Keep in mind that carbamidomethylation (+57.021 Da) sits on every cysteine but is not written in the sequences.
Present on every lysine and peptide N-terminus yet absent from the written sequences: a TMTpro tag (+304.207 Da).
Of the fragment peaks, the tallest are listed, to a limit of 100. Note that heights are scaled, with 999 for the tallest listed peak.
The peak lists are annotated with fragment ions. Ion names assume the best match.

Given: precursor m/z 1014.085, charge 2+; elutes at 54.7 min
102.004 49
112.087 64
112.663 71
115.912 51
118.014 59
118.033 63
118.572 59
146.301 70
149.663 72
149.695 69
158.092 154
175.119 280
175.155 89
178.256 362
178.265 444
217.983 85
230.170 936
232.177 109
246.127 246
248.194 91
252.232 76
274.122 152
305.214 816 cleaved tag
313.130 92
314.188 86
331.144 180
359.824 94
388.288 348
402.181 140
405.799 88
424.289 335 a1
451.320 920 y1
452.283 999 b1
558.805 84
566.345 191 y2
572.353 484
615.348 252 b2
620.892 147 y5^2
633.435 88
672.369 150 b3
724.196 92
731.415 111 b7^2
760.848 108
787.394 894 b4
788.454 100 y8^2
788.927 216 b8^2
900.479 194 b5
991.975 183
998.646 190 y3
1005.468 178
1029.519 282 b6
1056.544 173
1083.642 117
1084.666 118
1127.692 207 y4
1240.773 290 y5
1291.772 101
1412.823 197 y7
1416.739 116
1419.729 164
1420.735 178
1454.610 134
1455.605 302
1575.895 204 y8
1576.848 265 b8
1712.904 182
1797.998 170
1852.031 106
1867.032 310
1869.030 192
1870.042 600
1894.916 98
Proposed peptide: FYGDLEKDK (0.99)
Formula: C75[13C]21H150N14[15N]6O26 | Matched intensity: 44% | Backbone bonds with an ion: 8 of 8 | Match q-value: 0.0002 | Organism: Mus musculus | Measured neutral mass: 2026.155 Da

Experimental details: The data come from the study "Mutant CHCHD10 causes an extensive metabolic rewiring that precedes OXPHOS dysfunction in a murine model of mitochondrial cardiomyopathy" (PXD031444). Sample source (organism): Mus musculus. Sample conditions: material: heart. The proteins were cleaved with trypsin. MS/MS on Orbitrap Fusion Lumos, fragmentation by HCD.